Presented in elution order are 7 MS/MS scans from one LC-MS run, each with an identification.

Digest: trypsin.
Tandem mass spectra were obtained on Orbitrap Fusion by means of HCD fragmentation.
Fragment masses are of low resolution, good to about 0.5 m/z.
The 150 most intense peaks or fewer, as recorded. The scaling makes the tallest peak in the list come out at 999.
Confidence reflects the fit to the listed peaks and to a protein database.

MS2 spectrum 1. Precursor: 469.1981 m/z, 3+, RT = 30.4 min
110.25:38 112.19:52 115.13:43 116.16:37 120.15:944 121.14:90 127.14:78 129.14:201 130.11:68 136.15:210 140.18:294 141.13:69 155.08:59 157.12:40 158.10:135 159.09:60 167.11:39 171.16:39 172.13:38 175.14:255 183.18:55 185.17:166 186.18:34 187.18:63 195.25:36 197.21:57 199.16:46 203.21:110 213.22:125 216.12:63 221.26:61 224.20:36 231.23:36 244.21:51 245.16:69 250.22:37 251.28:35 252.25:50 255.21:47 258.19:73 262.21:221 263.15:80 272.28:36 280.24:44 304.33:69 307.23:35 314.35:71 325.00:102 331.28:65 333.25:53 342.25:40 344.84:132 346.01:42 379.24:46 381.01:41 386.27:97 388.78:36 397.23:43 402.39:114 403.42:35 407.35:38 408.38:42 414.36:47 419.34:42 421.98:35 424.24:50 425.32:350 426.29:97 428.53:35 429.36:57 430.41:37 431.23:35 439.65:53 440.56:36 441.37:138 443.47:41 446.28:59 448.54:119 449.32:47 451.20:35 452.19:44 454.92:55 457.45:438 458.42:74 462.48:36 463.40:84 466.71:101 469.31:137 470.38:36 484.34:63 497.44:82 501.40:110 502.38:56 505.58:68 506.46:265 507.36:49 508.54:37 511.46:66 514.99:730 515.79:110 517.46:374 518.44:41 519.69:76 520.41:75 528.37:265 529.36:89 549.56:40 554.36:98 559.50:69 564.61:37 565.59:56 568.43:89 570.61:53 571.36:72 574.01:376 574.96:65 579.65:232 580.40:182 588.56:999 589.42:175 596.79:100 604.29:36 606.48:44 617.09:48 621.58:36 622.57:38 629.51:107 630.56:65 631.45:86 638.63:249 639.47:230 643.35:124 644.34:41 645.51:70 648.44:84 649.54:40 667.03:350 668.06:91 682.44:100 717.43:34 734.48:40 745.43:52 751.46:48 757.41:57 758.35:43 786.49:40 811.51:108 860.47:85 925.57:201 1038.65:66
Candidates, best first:
1. ETFDRNDCYSR | 0.90
Marked peaks: {"120.15": "imm(F)", "136.15": "imm(Y)", "158.10": "y1-NH3", "175.14": "y1", "203.21": "a2", "213.22": "b2-H2O or y3²⁺", "231.23": "b2", "262.21": "y2", "425.32": "y3", "426.29": "y3 iso1", "457.45": "y7²⁺", "463.40": "precursor-H2O³⁺", "514.99": "y8²⁺", "528.37": "y4", "529.36": "y4 iso1", "588.56": "y9²⁺", "643.35": "y5", "644.34": "y5 iso1", "757.41": "y6"}

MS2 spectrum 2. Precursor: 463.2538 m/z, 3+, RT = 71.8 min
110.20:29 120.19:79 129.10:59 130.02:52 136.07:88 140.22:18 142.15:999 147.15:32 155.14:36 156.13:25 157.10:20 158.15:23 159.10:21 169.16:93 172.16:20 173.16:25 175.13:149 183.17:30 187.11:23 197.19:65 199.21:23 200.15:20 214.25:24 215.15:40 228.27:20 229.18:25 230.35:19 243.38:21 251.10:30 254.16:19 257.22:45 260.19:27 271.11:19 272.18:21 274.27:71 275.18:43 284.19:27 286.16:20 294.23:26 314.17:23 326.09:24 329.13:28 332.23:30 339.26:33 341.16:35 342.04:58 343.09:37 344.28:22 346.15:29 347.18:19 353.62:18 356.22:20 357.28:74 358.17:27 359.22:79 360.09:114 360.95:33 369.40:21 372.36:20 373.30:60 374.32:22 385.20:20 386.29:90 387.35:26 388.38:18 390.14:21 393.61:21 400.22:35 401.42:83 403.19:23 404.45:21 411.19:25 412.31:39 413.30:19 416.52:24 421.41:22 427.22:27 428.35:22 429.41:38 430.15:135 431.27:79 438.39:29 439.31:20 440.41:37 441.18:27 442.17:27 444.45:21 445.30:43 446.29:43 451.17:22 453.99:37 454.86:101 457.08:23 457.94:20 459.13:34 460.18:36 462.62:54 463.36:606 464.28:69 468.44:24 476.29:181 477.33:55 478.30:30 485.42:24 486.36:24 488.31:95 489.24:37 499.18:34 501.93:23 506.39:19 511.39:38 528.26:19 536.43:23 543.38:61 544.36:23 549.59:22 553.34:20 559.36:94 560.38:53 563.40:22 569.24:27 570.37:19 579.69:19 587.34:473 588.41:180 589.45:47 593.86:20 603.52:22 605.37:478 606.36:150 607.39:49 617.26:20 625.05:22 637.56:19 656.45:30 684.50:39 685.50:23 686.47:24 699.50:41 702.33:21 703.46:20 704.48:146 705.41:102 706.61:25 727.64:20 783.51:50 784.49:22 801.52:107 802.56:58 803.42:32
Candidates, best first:
1. KLDMVPVECVVR | 0.90
Marked peaks: {"175.13": "y1", "274.27": "y2", "357.28": "b3", "373.30": "y3", "401.42": "y7²⁺", "476.29": "y4", "477.33": "y4 iso1", "488.31": "b4", "489.24": "b4 iso1", "559.36": "a5", "587.34": "b5", "588.41": "b5 iso1", "605.37": "y5", "606.36": "y5 iso1", "684.50": "b6", "704.48": "y6", "801.52": "y7", "802.56": "y7 iso1"}

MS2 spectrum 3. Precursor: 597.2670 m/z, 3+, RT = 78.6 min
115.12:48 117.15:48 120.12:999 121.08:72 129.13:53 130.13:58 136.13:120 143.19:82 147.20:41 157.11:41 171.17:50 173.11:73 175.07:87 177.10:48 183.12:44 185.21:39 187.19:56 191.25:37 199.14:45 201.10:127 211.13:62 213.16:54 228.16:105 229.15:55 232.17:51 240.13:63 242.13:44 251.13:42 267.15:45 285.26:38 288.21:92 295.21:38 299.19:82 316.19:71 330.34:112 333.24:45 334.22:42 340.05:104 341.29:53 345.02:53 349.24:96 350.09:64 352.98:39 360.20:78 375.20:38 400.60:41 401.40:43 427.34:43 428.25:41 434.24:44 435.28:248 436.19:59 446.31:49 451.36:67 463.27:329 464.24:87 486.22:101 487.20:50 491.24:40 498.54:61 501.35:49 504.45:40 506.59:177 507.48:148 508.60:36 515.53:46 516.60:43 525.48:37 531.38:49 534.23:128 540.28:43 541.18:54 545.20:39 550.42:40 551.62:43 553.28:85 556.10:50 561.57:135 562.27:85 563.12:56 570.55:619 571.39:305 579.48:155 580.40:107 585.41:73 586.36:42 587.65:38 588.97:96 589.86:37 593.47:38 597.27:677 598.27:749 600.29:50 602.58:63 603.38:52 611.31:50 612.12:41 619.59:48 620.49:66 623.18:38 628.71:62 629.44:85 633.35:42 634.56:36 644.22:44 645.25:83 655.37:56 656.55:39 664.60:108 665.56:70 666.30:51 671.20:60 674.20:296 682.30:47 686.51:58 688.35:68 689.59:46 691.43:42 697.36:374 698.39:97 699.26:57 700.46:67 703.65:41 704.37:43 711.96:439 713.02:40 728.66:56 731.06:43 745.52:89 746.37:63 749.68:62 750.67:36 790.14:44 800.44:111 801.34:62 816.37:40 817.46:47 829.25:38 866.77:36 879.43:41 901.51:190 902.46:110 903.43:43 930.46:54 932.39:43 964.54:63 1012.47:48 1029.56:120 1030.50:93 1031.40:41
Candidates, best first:
1. [-17.0265]-QGFFAVQQTCPHCQGR | 0.90
Marked peaks: {"120.12": "imm(F)", "175.07": "y1", "288.21": "a3", "299.19": "b3-NH3", "316.19": "b3", "349.24": "y6²⁺", "360.20": "y3", "435.28": "a4", "463.27": "y4 or b4", "534.23": "b5", "570.55": "y10-H2O²⁺", "579.48": "y10²⁺", "600.29": "y5", "633.35": "b6", "664.60": "y12²⁺ or b12²⁺", "697.36": "y6", "698.39": "y6 iso1", "800.44": "y7", "801.34": "y7 iso1", "901.51": "y8", "902.46": "y8 iso1", "1029.56": "y9", "1030.50": "y9 iso1"}

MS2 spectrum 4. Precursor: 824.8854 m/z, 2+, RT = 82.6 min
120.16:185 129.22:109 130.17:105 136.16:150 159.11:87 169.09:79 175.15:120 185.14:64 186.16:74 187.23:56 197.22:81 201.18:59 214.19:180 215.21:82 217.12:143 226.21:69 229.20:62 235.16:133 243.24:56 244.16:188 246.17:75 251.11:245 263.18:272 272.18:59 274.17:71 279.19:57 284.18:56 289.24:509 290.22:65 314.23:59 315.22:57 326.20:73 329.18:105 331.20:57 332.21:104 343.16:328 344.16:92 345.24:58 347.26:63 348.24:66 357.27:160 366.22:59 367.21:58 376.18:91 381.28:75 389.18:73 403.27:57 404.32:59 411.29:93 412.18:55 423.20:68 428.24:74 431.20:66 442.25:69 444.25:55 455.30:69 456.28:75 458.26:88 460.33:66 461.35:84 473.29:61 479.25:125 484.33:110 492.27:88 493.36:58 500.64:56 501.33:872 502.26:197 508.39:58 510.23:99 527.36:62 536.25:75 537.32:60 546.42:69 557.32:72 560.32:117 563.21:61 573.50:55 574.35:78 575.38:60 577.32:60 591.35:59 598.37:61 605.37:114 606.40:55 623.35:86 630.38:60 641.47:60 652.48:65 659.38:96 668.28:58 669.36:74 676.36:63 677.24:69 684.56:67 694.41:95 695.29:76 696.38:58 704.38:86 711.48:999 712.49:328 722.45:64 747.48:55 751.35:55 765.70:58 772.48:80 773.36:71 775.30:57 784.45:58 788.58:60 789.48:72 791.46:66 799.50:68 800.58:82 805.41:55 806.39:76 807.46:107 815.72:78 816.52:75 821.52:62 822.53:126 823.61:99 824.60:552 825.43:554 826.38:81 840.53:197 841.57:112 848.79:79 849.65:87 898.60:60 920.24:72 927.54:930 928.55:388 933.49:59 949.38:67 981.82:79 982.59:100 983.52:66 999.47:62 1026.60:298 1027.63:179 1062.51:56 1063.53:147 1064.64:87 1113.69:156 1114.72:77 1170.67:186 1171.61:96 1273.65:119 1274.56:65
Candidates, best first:
1. FDICGSVSEPIPDNR | 0.90
Marked peaks: {"175.15": "y1", "235.16": "a2", "263.18": "b2", "272.18": "y2-NH3", "289.24": "y2", "348.24": "a3", "376.18": "b3", "404.32": "y3", "461.35": "b4-H2O", "479.25": "b4", "484.33": "y4-NH3", "501.33": "y4", "502.26": "y4 iso1", "508.39": "a5", "536.25": "b5", "605.37": "b6-H2O", "606.40": "b6-H2O iso1", "623.35": "b6", "704.38": "b7-H2O", "711.48": "y6", "712.49": "y6 iso1", "722.45": "b7", "791.46": "b8-H2O", "822.53": "y7-H2O", "840.53": "y7", "841.57": "y7 iso1", "927.54": "y8", "928.55": "y8 iso1", "1026.60": "y9", "1027.63": "y9 iso1", "1113.69": "y10", "1114.72": "y10 iso1", "1170.67": "y11", "1171.61": "y11 iso1", "1273.65": "y12", "1274.56": "y12 iso1"}

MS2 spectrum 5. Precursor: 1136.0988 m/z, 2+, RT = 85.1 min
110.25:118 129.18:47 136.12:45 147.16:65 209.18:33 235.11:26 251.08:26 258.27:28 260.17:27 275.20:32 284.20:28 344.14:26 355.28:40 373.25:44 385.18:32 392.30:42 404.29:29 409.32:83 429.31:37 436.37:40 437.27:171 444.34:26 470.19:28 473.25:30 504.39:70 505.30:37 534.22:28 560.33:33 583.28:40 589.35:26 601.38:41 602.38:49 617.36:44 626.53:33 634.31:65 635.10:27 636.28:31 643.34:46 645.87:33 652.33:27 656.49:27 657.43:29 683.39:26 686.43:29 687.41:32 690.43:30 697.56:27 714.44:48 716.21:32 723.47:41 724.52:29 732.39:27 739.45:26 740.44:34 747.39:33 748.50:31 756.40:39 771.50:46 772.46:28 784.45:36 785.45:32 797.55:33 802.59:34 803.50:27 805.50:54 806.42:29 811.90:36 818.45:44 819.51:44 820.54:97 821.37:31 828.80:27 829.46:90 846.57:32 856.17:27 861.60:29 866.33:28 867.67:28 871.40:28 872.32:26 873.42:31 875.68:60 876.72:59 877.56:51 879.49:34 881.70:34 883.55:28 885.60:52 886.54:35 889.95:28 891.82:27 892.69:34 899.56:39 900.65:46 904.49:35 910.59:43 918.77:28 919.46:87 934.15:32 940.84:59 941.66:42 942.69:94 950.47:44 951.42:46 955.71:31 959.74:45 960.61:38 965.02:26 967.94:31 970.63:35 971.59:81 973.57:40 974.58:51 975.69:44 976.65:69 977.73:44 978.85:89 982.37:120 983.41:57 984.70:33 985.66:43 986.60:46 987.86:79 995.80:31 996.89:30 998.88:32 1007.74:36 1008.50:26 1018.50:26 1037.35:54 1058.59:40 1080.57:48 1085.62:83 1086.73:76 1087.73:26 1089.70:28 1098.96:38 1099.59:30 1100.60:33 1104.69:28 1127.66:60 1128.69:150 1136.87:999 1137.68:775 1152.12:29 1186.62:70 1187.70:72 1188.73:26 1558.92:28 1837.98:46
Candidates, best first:
1. LSTAVELGKWPDGVALTEEQK | 0.99
Marked peaks: {"147.16": "y1", "275.20": "y2", "284.20": "b3-H2O", "355.28": "b4-H2O", "373.25": "b4", "404.29": "y3", "444.34": "a5", "583.28": "b6-H2O", "601.38": "b6", "634.31": "y5", "686.43": "a7", "714.44": "b7", "747.39": "y6", "771.50": "b8", "772.46": "b8 iso1", "818.45": "y7", "899.56": "b9", "974.58": "y9", "985.66": "y18²⁺", "1085.62": "b10", "1089.70": "y10", "1186.62": "y11"}

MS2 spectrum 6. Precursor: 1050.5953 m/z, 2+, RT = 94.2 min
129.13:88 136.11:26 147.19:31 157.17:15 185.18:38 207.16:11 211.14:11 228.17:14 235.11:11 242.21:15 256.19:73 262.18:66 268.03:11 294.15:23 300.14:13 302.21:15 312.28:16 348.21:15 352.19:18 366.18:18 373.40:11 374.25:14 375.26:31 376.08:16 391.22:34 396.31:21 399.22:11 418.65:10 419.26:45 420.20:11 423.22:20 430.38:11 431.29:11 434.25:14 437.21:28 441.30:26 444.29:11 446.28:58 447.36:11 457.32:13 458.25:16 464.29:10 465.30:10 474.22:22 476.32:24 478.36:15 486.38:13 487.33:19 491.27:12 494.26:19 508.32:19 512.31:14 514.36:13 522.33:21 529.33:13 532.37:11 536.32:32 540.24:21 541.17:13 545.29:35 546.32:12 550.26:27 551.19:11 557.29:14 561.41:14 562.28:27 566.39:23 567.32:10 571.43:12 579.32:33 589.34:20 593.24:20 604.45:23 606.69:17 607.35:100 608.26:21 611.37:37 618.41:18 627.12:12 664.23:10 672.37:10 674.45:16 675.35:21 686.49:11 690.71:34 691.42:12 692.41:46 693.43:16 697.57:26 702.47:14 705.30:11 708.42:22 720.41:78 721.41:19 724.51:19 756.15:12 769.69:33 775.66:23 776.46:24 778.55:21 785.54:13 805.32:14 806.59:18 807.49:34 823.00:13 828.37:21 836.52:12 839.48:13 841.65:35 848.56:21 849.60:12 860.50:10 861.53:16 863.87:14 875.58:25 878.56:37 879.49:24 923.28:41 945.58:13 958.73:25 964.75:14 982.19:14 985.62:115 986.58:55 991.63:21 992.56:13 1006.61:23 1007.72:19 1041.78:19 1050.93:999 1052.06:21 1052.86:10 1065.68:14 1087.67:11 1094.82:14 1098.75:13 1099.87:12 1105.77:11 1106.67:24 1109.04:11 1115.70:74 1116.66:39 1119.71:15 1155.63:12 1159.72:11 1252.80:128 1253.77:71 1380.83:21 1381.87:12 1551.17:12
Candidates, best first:
1. ALAYMGLKPGIPLTEVAIDK | 0.99
Marked peaks: {"129.13": "y1-H2O", "136.11": "imm(Y)", "147.19": "y1", "157.17": "a2", "185.18": "b2", "228.17": "a3", "256.19": "b3", "262.18": "y2", "375.26": "y3", "419.26": "b4", "420.20": "b4 iso1", "446.28": "y4", "447.36": "y4 iso1", "522.33": "a5", "532.37": "b5-H2O", "545.29": "y5", "546.32": "y5 iso1", "550.26": "b5", "551.19": "b5 iso1", "579.32": "a6", "589.34": "b6-H2O", "607.35": "b6", "608.26": "b6 iso1", "674.45": "y6", "692.41": "a7", "702.47": "b7-H2O", "720.41": "b7", "721.41": "b7 iso1", "841.65": "y16²⁺", "848.56": "b8", "849.60": "b8 iso1", "923.28": "y17²⁺", "945.58": "b9", "958.73": "y18²⁺", "985.62": "y9", "986.58": "y9 iso1", "1041.78": "precursor-H2O²⁺", "1098.75": "y10", "1115.70": "b11", "1116.66": "b11 iso1", "1155.63": "y11", "1252.80": "y12", "1253.77": "y12 iso1", "1380.83": "y13", "1381.87": "y13 iso1"}

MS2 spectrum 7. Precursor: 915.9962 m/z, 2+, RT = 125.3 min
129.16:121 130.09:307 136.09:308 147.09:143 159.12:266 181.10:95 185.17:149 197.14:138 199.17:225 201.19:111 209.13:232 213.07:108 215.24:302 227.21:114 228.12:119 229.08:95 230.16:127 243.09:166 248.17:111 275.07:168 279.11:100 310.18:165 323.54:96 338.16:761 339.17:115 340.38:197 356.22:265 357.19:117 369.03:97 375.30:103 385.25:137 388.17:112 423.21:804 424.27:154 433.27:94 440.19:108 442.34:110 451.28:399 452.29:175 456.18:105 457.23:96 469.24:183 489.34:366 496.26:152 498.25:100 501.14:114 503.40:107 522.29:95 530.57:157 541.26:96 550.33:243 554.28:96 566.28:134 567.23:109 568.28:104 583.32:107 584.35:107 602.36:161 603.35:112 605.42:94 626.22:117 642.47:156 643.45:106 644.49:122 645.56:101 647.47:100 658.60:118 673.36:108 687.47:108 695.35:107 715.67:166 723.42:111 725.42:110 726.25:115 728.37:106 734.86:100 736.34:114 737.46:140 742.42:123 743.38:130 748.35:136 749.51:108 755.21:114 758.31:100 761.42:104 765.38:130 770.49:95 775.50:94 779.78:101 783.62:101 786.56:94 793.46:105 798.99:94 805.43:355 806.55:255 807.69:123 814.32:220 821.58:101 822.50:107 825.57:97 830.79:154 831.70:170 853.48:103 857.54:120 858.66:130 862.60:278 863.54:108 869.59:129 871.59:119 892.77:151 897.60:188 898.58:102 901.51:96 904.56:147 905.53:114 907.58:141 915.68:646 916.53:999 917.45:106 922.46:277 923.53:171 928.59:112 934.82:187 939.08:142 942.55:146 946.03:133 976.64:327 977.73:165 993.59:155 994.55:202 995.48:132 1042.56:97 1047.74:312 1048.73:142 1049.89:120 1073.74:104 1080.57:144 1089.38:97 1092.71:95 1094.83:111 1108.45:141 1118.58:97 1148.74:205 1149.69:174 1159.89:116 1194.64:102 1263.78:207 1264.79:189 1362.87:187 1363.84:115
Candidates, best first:
1. EPEIVDTANFLITLGAK | 0.99
Marked peaks: {"129.16": "y1-H2O", "147.09": "y1", "199.17": "a2", "201.19": "y2-NH3", "209.13": "b2-H2O", "227.21": "b2", "338.16": "b3-H2O", "356.22": "b3", "451.28": "b4-H2O", "469.24": "b4", "489.34": "y5", "550.33": "b5-H2O", "602.36": "y6", "715.67": "y7", "862.60": "y8", "863.54": "y8 iso1", "976.64": "y9", "977.73": "y9 iso1", "1047.74": "y10", "1048.73": "y10 iso1", "1148.74": "y11", "1149.69": "y11 iso1", "1263.78": "y12", "1264.79": "y12 iso1", "1362.87": "y13", "1363.84": "y13 iso1"}